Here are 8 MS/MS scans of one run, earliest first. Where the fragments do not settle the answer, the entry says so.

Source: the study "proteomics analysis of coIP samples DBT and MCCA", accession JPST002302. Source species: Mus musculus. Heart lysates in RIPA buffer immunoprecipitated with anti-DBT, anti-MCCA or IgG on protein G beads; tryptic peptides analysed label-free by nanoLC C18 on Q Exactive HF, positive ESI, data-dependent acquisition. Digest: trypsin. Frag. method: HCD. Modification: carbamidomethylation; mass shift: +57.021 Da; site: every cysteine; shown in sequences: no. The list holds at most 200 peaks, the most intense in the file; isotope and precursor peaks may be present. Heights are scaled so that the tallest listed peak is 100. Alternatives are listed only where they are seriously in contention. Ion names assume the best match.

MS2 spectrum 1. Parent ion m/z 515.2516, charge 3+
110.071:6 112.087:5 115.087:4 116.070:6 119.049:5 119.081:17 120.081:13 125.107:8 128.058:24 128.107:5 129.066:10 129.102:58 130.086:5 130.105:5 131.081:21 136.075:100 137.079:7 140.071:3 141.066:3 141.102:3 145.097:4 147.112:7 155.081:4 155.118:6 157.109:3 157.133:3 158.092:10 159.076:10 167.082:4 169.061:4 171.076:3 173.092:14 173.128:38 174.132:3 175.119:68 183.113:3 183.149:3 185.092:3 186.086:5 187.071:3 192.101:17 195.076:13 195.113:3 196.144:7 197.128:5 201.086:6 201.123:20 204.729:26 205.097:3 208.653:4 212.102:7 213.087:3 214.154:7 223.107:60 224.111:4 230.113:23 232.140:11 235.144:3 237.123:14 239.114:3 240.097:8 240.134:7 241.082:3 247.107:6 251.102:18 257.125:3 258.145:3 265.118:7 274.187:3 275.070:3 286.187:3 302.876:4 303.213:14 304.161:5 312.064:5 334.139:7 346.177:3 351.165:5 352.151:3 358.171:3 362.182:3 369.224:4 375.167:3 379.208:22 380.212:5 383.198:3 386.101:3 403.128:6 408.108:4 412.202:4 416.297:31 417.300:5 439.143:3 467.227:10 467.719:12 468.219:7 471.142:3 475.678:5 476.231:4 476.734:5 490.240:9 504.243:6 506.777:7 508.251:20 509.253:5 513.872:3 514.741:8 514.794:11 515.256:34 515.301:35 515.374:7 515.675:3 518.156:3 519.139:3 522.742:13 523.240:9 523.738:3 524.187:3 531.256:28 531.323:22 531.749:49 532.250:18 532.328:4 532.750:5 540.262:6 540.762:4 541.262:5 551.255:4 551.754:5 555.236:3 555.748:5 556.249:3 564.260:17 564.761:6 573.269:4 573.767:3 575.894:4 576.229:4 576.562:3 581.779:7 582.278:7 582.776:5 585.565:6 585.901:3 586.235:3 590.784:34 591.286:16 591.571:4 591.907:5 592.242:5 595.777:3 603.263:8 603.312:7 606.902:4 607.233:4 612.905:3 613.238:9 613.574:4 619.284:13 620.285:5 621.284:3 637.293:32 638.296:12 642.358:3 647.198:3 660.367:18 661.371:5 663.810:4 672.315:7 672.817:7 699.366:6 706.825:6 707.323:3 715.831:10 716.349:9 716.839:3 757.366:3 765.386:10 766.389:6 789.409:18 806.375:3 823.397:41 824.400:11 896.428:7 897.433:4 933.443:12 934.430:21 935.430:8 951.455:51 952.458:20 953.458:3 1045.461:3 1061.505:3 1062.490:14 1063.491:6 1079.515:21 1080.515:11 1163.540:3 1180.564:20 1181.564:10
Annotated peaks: 175.119 y1 +R, 303.213 y2 +K, 416.297 y3 +L, 208.653 y3^2+, 531.323 y4 +D, 660.367 y5 +E, 823.397 y6 +M[+31.9898], 412.202 y6^2+, 951.455 y7 +Q, 476.231 y7^2+, 1079.515 y8 +Q, 540.262 y8^2+, 1180.564 y9 +T, 590.784 y9^2+, 672.315 y10^2+ +Y, 715.831 y11^2+ +S, 201.123 b2 +LS, 157.109 y1-18, 158.092 y1-17, 286.187 y2-17, 642.358 y5-18, 806.375 y6-17, 933.443 y7-18, 934.430 y7-17, 467.227 y7-18^2+, 467.719 y7-17^2+, 1061.505 y8-18, 1062.490 y8-17, 531.256 y8-18^2+, 531.749 y8-17^2+, 1163.540 y9-17, 581.779 y9-18^2+, 706.825 y11-18^2+, 183.113 b2-18, 346.177 b3-18, 173.128 a2, 212.102 internal TQ-18, 223.107 internal SY-28, 230.113 internal TQ, 237.123 internal YT-28, 247.107 internal YT-18, 251.102 internal SY, 257.125 internal QQ, 265.118 internal YT, 334.139 internal SYT-18, 352.151 internal SYT, 358.171 internal TQQ, 408.108 internal M[+31.9898]ED, 112.087 imm(R-17), 136.075 imm(Y), 137.079 imm(Y) M+1, 174.132 a2 M+1, 224.111 internal SY-28 M+1, 417.300 y3 M+1, 468.219 y7-17^2+ M+1, 532.250 y8-17^2+ M+1, 532.328 y4 M+1, 532.750 y8-17^2+ M+2, 540.762 y8^2+ M+1, 541.262 y8^2+ M+2, 582.278 y9-18^2+ M+1, 582.776 y9-18^2+ M+2, 591.286 y9^2+ M+1, 661.371 y5 M+1, 672.817 y10^2+ M+1, 707.323 y11-18^2+ M+1, 824.400 y6 M+1, 935.430 y7-17 M+1, 952.458 y7 M+1, 953.458 y7 M+2, 1063.491 y8-17 M+1, 1080.515 y8 M+1, 1181.564 y9 M+1
Suggested sequence: LSYTQQM[+31.9898]EDLKR [fairly high]

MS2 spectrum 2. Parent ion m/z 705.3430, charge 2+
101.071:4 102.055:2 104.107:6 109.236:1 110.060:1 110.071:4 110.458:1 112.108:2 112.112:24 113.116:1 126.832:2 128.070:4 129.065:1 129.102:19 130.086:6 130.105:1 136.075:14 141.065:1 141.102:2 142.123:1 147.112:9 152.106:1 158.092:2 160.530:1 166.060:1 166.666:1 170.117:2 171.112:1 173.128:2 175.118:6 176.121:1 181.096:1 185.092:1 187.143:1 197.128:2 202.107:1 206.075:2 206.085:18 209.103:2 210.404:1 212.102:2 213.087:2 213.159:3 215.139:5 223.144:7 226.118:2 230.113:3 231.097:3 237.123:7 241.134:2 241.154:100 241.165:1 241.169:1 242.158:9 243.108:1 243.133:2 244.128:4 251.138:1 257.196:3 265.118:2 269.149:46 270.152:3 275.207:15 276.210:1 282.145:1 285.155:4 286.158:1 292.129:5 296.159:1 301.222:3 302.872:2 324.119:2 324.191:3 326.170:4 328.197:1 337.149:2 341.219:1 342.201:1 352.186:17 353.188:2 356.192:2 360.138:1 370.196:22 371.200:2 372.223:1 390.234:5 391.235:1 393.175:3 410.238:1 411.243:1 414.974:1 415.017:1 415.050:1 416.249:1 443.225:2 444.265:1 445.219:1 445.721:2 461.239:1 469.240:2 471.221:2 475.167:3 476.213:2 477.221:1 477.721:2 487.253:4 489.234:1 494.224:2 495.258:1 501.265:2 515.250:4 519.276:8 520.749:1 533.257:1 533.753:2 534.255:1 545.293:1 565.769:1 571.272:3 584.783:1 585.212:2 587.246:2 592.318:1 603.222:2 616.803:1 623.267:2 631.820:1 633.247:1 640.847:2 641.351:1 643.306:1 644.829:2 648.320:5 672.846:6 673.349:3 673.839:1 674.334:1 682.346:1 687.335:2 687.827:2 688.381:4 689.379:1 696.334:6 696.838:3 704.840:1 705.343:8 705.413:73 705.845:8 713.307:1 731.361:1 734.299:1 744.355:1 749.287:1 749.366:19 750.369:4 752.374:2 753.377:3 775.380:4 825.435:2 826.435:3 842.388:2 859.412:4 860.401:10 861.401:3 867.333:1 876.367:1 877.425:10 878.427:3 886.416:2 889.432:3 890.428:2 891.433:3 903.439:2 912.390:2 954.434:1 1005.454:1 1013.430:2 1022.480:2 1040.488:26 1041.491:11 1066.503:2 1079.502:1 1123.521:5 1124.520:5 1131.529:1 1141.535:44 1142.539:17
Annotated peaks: 147.112 y1 +K, 275.207 y2 +K, 390.234 y3 +D, 519.276 y4 +E, 648.320 y5 +E, 749.366 y6 +T, 877.425 y7 +Q, 1040.488 y8 +Y, 520.749 y8^2+, 1141.535 y9 +T, 571.272 y9^2+, 269.149 b2 +[+26.0157]-EL, 370.196 b3 +T, 533.257 b4 +Y, 129.102 y1-18, 130.086 y1-17, 257.196 y2-18, 372.223 y3-18, 501.265 y4-18, 731.361 y6-18, 859.412 y7-18, 860.401 y7-17, 1022.480 y8-18, 1123.521 y9-18, 251.138 b2-18, 352.186 b3-18, 515.250 b4-18, 643.306 b5-18, 744.355 b6-18, 128.070 a1, 241.154 a2, 342.201 a3, 696.334 parent-18^2+, 705.343 parent^2+, 187.143 internal LT-28, 197.128 internal LT-18, 212.102 internal QT-18, 213.087 internal TE-18, 215.139 internal LT, 230.113 internal QT, 231.097 internal TE, 237.123 internal TY-28, 244.128 internal DK, 265.118 internal TY, 292.129 internal YQ, 360.138 internal TEE, 393.175 internal TYQ, 475.167 internal TEED, 494.224 internal TYQT, 101.071 imm(Q), 102.055 imm(E), 136.075 imm(Y), 130.105 y1-18 M+1, 242.158 a2 M+1, 270.152 b2 M+1, 276.210 y2 M+1, 353.188 b3-18 M+1, 371.200 b3 M+1, 391.235 y3 M+1, 696.838 parent-18^2+ M+1, 705.845 parent^2+ M+1, 750.369 y6 M+1, 861.401 y7-17 M+1, 878.427 y7 M+1, 1041.491 y8 M+1, 1124.520 y9-18 M+1, 1142.539 y9 M+1
Suggested sequence: [+26.0157]-ELTYQTEEDKK [fairly high]

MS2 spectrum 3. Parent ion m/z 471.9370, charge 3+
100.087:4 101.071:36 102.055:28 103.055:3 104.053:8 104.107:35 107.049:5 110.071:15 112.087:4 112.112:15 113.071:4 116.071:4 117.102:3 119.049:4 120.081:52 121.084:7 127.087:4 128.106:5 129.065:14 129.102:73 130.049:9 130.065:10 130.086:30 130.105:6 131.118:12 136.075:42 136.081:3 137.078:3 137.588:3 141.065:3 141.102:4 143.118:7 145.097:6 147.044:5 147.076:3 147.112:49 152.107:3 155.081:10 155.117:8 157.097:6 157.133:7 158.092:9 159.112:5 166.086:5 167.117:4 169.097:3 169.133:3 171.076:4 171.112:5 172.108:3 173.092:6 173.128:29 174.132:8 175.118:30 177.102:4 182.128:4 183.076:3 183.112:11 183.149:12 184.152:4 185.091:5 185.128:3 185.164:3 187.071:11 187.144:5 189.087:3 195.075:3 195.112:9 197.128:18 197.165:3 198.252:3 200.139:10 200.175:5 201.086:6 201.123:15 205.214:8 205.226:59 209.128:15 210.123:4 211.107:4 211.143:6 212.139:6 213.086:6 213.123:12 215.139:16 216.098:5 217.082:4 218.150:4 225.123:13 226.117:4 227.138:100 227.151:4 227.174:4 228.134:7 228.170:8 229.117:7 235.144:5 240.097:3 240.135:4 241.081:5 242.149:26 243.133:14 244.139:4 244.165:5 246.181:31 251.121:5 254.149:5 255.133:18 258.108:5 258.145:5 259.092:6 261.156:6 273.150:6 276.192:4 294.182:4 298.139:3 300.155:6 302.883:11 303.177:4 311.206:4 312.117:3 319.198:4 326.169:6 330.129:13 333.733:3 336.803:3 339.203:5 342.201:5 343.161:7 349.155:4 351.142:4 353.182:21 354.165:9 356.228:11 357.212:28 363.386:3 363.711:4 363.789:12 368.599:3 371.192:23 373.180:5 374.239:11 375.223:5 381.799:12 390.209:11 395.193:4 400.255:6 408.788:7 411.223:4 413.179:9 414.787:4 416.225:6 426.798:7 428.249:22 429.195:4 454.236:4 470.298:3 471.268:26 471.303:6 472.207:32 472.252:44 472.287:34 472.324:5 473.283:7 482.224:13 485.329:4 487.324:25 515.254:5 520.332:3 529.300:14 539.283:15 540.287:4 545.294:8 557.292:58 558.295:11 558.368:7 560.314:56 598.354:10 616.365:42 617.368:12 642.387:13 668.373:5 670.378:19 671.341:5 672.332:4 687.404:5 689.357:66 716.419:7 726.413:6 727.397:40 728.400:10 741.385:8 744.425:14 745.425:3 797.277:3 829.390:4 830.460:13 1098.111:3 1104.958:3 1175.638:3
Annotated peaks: 147.112 y1 +K, 246.181 y2 +V, 374.239 y3 +Q, 487.324 y4 +L, 244.165 y4^2+, 616.365 y5 +E, 744.425 y6 +Q, 529.300 y9^2+ +AQ[+0.9840]L, 228.170 b2 +KV, 357.212 b3 +E, 428.249 b4 +A, 557.292 b5 +Q[+0.9840], 670.378 b6 +L, 129.102 y1-18, 130.086 y1-17, 356.228 y3-18, 470.298 y4-17, 598.354 y5-18, 726.413 y6-18, 727.397 y6-17, 363.711 y6-18^2+, 211.143 b2-17, 339.203 b3-18, 411.223 b4-17, 539.283 b5-18, 200.175 a2, 400.255 a4, 300.155 internal VEA, 312.117 internal EAQ[+0.9840]-18, 330.129 internal EAQ[+0.9840], 371.192 internal Q[+0.9840]LQ, 429.195 internal VEAQ[+0.9840], 101.071 imm(Q), 102.055 imm(E), 540.287 b5-18 M+1, 558.295 b5 M+1, 617.368 y5 M+1, 728.400 y6-17 M+1, 745.425 y6 M+1
Suggested sequence: KVEAQ[+0.9840]LQELQVK [high]

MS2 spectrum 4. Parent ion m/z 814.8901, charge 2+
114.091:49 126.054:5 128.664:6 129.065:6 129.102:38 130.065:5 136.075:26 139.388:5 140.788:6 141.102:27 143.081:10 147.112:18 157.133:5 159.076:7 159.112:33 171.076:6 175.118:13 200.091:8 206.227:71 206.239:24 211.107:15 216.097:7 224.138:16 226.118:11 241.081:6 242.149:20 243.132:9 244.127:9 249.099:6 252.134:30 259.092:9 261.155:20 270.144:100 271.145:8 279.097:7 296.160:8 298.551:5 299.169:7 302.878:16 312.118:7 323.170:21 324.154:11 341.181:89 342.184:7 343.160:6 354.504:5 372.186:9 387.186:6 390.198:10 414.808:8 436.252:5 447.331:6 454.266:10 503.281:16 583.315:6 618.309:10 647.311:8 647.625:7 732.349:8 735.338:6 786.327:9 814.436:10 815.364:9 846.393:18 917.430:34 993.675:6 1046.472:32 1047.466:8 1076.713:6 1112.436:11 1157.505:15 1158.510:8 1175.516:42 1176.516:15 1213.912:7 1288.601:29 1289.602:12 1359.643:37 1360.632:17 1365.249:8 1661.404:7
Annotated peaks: 147.112 y1 +K, 261.155 y2 +N, 390.198 y3 +E, 503.281 y4 +L, 618.309 y5 +D, 732.349 y6 +N, 846.393 y7 +N, 917.430 y8 +A, 1046.472 y9 +E, 1175.516 y10 +E, 1288.601 y11 +L, 1359.643 y12 +A, 270.144 b2 +[+42.0106]-VQ, 341.181 b3 +A, 454.266 b4 +L, 129.102 y1-18, 244.127 y2-17, 372.186 y3-18, 1157.505 y10-18, 735.338 y13-18^2+, 252.134 b2-18, 323.170 b3-18, 324.154 b3-17, 436.252 b4-18, 114.091 a1, 242.149 a2, 241.081 internal EE-18, 243.132 internal LE, 259.092 internal EE, 343.160 internal NDL, 271.145 b2 M+1, 342.184 b3 M+1, 1047.466 y9 M+1, 1158.510 y10-18 M+1, 1176.516 y10 M+1, 1289.602 y11 M+1
Suggested sequence: [+42.0106]-VQALEEANNDLENK [medium]

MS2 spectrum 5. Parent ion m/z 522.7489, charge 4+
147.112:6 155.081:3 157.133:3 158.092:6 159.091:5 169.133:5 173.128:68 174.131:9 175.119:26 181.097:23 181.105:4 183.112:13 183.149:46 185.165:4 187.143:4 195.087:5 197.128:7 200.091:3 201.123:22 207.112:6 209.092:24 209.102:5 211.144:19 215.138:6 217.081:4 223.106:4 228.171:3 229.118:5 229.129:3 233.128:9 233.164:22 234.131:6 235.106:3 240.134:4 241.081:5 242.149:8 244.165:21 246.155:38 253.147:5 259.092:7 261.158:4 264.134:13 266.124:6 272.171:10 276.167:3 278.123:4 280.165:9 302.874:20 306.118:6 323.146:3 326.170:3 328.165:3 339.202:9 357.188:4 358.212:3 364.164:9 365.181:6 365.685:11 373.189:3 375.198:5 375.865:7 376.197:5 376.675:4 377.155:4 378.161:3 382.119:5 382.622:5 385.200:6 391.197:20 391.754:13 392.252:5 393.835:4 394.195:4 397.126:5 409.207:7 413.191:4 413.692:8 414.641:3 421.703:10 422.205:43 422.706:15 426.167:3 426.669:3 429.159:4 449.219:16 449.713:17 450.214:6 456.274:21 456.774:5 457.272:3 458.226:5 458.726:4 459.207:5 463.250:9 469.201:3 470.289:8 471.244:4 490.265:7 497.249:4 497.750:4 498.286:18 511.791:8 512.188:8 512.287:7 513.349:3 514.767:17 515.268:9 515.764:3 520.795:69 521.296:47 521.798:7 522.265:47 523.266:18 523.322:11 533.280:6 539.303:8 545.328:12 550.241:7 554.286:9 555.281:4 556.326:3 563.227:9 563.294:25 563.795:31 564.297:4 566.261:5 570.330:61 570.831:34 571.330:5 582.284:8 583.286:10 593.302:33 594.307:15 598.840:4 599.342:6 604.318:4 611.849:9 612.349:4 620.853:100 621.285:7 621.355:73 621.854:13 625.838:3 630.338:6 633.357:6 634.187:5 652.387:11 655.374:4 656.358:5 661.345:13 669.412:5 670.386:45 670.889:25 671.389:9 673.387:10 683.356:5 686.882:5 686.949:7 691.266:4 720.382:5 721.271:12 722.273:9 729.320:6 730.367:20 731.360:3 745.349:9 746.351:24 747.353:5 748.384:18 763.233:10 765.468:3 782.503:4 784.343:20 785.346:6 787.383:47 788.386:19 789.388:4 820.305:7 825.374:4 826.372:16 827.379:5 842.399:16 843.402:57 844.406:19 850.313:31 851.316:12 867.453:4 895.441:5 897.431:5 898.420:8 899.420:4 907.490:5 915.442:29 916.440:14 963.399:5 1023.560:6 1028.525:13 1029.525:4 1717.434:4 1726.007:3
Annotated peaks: 175.119 y1 +R, 246.155 y2 +A, 375.198 y3 +E, 593.302 y5 +AF, 730.367 y6 +H, 365.685 y6^2+, 787.383 y7 +G, 394.195 y7^2+, 915.442 y8 +Q, 458.226 y8^2+, 1028.525 y9 +L, 514.767 y9^2+, 563.294 y10^2+ +P, 375.865 y10^3+, 211.144 b2 +IP, 721.271 b6, 850.313 b7 +E, 963.399 b8 +I, 158.092 y1-17, 229.129 y2-17, 357.188 y3-18, 897.431 y8-18, 898.420 y8-17, 449.219 y8-18^2+, 449.713 y8-17^2+, 554.286 y10-18^2+, 183.149 a2, 266.124 internal GHA, 323.146 internal QGH, 339.202 internal PLQ, 413.191 internal GHAF, 533.280 internal PLQGH, 604.318 internal PLQGHA, 376.197 y10^3+ M+1, 450.214 y8-17^2+ M+1, 458.726 y8^2+ M+1, 515.268 y9^2+ M+1, 563.795 y10^2+ M+1, 564.297 y10^2+ M+2, 594.307 y5 M+1, 722.273 b6 M+1, 788.386 y7 M+1, 789.388 y7 M+2, 851.316 b7 M+1, 899.420 y8-17 M+1, 916.440 y8 M+1, 1029.525 y9 M+1
Suggested sequence: IPLSQEEIPLQGHAFEAR, carrying an iron(III) ion in place of three protons (+52.911 Da) at an undetermined site [fairly high]

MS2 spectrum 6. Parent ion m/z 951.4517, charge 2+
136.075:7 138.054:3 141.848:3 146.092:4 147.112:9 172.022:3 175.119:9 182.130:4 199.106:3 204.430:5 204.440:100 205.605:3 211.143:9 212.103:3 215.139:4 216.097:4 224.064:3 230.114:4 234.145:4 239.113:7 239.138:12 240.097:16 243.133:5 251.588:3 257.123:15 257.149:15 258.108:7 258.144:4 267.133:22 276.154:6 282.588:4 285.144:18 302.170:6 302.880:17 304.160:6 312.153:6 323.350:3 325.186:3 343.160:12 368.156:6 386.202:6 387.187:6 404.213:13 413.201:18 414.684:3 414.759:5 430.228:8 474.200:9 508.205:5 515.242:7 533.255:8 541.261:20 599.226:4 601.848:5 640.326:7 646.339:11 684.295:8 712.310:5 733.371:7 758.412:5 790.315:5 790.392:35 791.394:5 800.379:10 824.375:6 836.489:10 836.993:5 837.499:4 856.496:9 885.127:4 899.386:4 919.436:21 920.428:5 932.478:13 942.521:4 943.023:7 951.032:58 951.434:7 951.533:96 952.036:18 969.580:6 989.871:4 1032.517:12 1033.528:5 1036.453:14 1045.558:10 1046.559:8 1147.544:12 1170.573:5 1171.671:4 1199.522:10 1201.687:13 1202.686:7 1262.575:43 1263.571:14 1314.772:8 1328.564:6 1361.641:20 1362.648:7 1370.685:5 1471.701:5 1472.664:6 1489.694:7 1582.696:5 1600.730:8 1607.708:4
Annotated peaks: 147.112 y1 +K, 276.154 y2 +E, 404.213 y3 +Q, 533.255 y4 +E, 646.339 y5 +L, 733.371 y6 +S, 790.392 y7 +G, 919.436 y8 +E, 1032.517 y9 +L, 1147.544 y10 +D, 1262.575 y11 +D, 1361.641 y12 +V, 1489.694 y13 +Q, 285.144 b2 +[+42.0106]-LE, 413.201 b3 +Q, 541.261 b4 +Q, 640.326 b5 +V, 258.144 y2-18, 386.202 y3-18, 387.187 y3-17, 515.242 y4-18, 1472.664 y13-17, 1600.730 y14-17, 800.379 y14-18^2+, 267.133 b2-18, 257.149 a2, 215.139 internal LE-28, 230.114 internal EQ-28, 240.097 internal EQ-18, 243.133 internal LE, 257.123 internal QQ, 258.108 internal EQ, 343.160 internal QVD, 791.394 y7 M+1, 1033.528 y9 M+1, 1263.571 y11 M+1, 1362.648 y12 M+1
Suggested sequence: [+42.0106]-LEQQVDDLEGSLEQEK [fairly high]

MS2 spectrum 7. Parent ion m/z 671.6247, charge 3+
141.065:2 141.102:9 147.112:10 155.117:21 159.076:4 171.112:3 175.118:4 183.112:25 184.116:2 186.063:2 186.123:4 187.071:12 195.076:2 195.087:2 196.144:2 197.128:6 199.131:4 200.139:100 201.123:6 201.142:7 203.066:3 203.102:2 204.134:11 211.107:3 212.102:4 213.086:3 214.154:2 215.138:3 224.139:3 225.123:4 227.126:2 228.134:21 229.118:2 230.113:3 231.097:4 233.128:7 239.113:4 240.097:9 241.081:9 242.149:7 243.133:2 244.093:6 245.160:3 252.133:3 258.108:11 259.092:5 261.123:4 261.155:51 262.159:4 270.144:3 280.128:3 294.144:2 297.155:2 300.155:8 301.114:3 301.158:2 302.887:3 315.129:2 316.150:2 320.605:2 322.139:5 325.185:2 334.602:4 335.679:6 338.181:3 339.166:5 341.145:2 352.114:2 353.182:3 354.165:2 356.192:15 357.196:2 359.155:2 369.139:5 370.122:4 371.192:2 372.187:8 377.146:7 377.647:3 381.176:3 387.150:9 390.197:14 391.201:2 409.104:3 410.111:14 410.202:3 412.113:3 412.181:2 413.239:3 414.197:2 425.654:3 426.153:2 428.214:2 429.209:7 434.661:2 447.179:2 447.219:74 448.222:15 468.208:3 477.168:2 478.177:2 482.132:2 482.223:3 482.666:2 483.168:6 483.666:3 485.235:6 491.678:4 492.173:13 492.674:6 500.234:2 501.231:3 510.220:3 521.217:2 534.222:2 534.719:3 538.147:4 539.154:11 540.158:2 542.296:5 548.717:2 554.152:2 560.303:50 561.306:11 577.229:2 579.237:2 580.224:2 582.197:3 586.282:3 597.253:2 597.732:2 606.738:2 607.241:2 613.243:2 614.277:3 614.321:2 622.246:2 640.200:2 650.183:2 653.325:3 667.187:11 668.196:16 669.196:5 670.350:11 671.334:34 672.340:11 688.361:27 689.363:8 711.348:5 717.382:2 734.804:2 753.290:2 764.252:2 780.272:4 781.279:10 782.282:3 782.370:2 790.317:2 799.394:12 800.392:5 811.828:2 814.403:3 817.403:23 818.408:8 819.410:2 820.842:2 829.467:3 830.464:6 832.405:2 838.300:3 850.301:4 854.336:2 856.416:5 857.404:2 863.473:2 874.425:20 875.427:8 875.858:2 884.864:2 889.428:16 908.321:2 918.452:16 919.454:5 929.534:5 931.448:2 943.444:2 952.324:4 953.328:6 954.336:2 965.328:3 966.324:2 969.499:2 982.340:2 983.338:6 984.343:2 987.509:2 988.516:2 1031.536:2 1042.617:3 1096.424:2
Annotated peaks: 147.112 y1 +K, 204.134 y2 +G, 261.155 y3 +G, 390.197 y4 +E, 447.219 y5 +G, 560.303 y6 +L, 688.361 y7 +Q, 817.403 y8 +E, 918.452 y9 +T, 1031.536 y10 +L, 228.134 b2 +NL, 356.192 b3 +Q, 485.235 b4 +E, 667.187 b5 +E[+52.9115], 780.272 b6 +I, 186.123 y2-18, 372.187 y4-18, 429.209 y5-18, 542.296 y6-18, 335.679 y7-18^2+, 799.394 y8-18, 884.864 y16-17^2+, 211.107 b2-17, 338.181 b3-18, 339.166 b3-17, 468.208 b4-17, 200.139 a2, 159.076 internal GE-28, 171.112 internal LG, 183.112 internal IS-18, 187.071 internal GE, 197.128 internal LT-18, 201.123 internal IS, 203.066 internal SD, 203.102 internal TE-28, 213.086 internal TE-18, 214.154 internal LQ-28, 215.138 internal LT, 229.118 internal DL, 230.113 internal QE-28, 231.097 internal TE, 240.097 internal QE-18, 242.149 internal LQ, 244.093 internal GEG, 258.108 internal QE, 300.155 internal LGE, 301.114 internal GEGG, 316.150 internal ISD, 341.145 internal TEQ-18, 353.182 internal LQE-18, 359.155 internal TEQ, 371.192 internal LQE, 428.214 internal EQLG, 184.116 internal IS-18 M+1, 201.142 a2 M+1, 262.159 y3 M+1, 301.158 internal LGE M+1, 357.196 b3 M+1, 391.201 y4 M+1, 448.222 y5 M+1, 561.306 y6 M+1, 689.363 y7 M+1, 800.392 y8-18 M+1, 818.408 y8 M+1, 819.410 y8 M+2, 919.454 y9 M+1
Suggested sequence: NLQEEISDLTEQLGEGGK + an iron(III) ion in place of three protons (+52.911 Da) (site open) [fairly high]

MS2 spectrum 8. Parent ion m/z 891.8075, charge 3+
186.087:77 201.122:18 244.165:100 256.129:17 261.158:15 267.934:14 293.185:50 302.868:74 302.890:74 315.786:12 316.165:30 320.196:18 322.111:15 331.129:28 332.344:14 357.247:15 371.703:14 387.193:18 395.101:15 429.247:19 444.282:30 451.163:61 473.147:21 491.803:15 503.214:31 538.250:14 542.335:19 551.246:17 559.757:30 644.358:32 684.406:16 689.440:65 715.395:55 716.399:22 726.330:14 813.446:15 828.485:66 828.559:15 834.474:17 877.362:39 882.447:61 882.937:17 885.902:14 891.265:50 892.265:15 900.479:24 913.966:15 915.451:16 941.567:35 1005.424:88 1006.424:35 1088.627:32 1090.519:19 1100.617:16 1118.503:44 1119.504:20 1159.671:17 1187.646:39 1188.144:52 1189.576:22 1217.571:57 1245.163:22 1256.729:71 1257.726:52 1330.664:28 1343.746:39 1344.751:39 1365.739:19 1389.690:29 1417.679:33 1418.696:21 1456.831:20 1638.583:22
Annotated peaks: 244.165 y2 +PK, 357.247 y3 +L, 444.282 y4 +S, 644.358 y6 +AE, 715.395 y7 +A, 828.485 y8 +L, 941.567 y9 +I, 1088.627 y10 +F, 1159.671 y11 +A, 1256.729 y12 +P, 1343.746 y13 +S, 1456.831 y14 +L, 1187.646 y22^2+, 186.087 b2 +NA, 726.330 b7, 877.362 b8 +E[+21.9819], 1005.424 b9 +Q, 1118.503 b10 +I, 1217.571 b11 +V, 1330.664 b12 +L, 1417.679 b13 +S, 1189.576 a11, 1389.690 a13, 201.122 internal LS, 256.129 internal SPA, 261.158 internal FI, 316.165 internal PAF, 429.247 internal PAFI, 542.335 internal PAFIL, 716.399 y7 M+1, 1006.424 b9 M+1, 1119.504 b10 M+1, 1188.144 y22^2+ M+1, 1257.726 y12 M+1, 1344.751 y13 M+1
Suggested sequence: NANPSELEQIVLSPAFILAAESLPK + a sodium ion in place of a proton (+21.982 Da) (site open) [fairly high]